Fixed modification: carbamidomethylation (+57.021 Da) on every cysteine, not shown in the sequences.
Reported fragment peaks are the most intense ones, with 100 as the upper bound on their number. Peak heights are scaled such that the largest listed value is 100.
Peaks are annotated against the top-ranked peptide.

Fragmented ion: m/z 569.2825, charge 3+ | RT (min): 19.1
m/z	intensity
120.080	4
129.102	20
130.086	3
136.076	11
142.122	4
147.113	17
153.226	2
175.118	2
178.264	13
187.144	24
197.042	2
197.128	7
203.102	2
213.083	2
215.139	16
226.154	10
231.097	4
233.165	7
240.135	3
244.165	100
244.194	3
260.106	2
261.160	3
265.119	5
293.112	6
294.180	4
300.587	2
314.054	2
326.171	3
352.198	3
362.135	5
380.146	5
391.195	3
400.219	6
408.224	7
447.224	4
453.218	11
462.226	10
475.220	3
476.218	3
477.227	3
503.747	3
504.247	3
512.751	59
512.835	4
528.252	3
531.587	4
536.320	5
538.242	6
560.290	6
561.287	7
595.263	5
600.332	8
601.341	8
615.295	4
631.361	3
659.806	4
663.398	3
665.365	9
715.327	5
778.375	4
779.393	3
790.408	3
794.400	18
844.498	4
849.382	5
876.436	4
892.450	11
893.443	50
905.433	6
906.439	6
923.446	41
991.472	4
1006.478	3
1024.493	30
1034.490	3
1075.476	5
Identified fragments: 175.12 [y1 +R] | 391.20 [y3 +SE] | 528.25 [y4 +H] | 849.38 [y7 +AYS] | 1075.48 [y9 +PE] | 538.24 [y9²⁺] | 595.26 [y10²⁺ +N] | 531.59 [y13³⁺ +FQK] | 261.16 [b2 +LF] | 631.36 [b5 +QKN] | 233.17 [a2] | 120.08 [immonium F] | 136.08 [immonium Y]
What it could be:
- LFQKNPEAYSHSER - 0.90
Mods: none; Theoretical neutral mass: 1704.8220 Da; Precursor mass error: +2.2 ppm; Cleavages seen: 8 of 13; Source protein: Xylulose kinase (Xylb, Q3TNA1); Position in protein: 194-207; Taxon: Mus musculus; Observed mass: 1704.826 Da

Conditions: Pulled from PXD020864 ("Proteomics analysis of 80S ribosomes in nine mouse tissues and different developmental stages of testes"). organism=Mus musculus. Experimental condition: material: kidney; time: adult; extract: 80S ribosome (monosome) proteins. Enzyme: trypsin. Instrument and fragmentation method: Orbitrap Fusion Lumos, HCD.